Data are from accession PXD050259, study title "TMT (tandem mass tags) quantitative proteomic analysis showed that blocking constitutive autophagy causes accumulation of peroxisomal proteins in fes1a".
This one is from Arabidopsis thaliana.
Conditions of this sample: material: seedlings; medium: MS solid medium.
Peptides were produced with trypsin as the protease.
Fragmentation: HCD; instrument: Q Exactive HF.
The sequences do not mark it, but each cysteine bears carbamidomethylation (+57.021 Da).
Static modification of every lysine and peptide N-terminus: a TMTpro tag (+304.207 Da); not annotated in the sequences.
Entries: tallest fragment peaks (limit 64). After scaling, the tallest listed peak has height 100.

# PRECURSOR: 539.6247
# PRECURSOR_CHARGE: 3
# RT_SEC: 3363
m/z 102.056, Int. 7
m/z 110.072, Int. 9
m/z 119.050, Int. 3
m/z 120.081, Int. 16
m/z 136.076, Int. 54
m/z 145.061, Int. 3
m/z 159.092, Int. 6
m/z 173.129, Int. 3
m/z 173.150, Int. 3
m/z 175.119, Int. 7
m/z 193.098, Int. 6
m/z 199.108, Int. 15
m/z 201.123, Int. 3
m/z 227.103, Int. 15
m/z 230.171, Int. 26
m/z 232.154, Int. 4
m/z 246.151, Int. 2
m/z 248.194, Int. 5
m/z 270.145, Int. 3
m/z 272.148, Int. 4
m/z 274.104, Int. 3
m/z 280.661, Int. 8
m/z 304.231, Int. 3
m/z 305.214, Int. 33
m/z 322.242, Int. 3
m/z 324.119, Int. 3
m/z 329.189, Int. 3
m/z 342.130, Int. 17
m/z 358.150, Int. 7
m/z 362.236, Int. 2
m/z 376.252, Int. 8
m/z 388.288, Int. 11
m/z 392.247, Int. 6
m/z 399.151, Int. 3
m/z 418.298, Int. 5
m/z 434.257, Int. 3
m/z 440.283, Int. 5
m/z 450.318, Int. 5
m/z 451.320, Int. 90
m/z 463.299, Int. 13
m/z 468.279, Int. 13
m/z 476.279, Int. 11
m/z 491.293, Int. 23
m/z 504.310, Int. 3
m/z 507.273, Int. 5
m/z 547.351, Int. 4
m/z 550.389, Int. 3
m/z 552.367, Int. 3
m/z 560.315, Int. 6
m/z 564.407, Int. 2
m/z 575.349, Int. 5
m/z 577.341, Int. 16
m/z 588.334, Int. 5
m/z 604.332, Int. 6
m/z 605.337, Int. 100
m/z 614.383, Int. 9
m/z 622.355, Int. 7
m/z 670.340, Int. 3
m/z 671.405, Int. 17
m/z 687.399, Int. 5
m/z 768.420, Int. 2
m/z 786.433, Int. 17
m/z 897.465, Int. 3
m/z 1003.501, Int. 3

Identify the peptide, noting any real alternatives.
WNPEDGYK (99%)

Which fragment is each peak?
605.337 → b2
451.320 → y1
136.076 → Imm-Y
305.214 → cleaved tag
491.293 → b1
671.405 → y3
342.130 → int PED
786.433 → y4
577.341 → a2
227.103 → int PE
199.108 → int PE-CO
463.299 → a1
614.383 → y2
102.056 → Imm-E
159.092 → Imm-W
399.151 → int PEDG
897.465 → y5-H2O
324.119 → int PED-H2O
768.420 → y4-H2O

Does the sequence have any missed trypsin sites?
It has none.

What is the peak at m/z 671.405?
The ion observed at m/z 671.405 is y3. It represents the last 3 residues (GYK), charge 1+.

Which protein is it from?
Trigger factor-like protein TIG, Chloroplastic (TIG, Q8S9L5), residues 221 to 228; number of other genes with the same peptide: 1.

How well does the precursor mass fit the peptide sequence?
The theoretical value, m/z 539.6237, yields a relative error of +1.9 ppm.